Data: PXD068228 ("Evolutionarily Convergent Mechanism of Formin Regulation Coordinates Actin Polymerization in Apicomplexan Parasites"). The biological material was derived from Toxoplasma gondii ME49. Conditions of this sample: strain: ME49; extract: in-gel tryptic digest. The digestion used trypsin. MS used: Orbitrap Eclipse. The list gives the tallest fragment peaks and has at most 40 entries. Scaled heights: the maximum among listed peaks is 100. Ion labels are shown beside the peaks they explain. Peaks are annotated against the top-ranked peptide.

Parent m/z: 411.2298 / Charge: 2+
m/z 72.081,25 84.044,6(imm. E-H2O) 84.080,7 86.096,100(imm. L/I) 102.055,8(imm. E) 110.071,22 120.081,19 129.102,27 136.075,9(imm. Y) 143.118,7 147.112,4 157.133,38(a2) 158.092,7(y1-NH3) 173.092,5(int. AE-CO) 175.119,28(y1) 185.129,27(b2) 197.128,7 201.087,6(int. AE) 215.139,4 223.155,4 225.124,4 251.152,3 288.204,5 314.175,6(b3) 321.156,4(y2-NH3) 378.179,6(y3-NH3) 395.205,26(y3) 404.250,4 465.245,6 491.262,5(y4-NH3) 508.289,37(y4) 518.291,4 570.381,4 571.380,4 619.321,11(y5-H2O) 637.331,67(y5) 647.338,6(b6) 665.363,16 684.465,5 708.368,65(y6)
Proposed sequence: LAELGYR 0.99
Mods: none
Chemical formula: C37H60N10O11
Calculated monoisotopic mass: 820.4443 Da
Explained intensity: 72%
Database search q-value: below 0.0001
Protein match: rRNA-processing protein EBP2 (TGME49_246730, S8ERP6)
Species: Toxoplasma gondii
Measured neutral mass: 820.445 Da
Order taken from the database: G5-Y6